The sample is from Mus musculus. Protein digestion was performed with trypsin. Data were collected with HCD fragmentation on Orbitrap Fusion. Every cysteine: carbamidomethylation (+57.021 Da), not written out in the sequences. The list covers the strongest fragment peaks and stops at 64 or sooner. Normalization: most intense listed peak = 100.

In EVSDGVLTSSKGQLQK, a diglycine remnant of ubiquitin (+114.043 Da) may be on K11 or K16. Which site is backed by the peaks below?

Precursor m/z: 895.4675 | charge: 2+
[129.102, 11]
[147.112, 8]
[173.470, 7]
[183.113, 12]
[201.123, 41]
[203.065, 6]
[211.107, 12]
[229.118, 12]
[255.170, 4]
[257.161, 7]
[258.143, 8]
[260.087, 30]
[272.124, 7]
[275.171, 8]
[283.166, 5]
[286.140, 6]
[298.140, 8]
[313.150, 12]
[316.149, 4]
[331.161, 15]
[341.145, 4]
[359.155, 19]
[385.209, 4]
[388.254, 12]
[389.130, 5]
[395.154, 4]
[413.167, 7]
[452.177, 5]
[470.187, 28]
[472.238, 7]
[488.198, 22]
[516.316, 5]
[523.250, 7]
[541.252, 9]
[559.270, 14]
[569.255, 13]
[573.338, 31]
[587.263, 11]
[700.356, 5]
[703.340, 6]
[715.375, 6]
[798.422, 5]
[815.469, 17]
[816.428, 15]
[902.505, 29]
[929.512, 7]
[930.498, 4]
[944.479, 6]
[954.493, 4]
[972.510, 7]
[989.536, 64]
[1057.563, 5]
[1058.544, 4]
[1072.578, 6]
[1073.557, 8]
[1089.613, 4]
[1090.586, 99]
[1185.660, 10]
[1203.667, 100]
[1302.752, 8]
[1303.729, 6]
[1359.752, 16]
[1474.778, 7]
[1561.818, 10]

A modification at K11 accounts for y1 at 147.112, y3 at 388.254 and y5 at 573.338, whereas one at K16 does not. It is on K11, making the peptide EVSDGVLTSSK[GG]GQLQK.

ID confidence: 99%
Peak annotations: y1-H2O (129.102), y1 (147.112), a2 (201.123), internal SD (203.065), b2-H2O (211.107), b2 (229.118), y2-H2O (257.161), y2-NH3 (258.143), internal SDG (260.087), internal DGV (272.124), y2 (275.171), b3-H2O (298.140), b3 (316.149), internal VSDG (359.155), internal DGVL (385.209), y3 (388.254), b4-H2O (413.167), b5-H2O (470.187), b5 (488.198), y4 (516.316), a6 (559.270), b6-H2O (569.255), y5 (573.338), b6 (587.263), b7 (700.356), y6 (815.469), y7 (902.505), y8-NH3 (972.510), y8 (989.536), y9-H2O (1072.578), y9-NH3 (1073.557), y9 (1090.586), y10-H2O (1185.660), y10 (1203.667), y11 (1302.752), y12 (1359.752), y13 (1474.778), y14 (1561.818)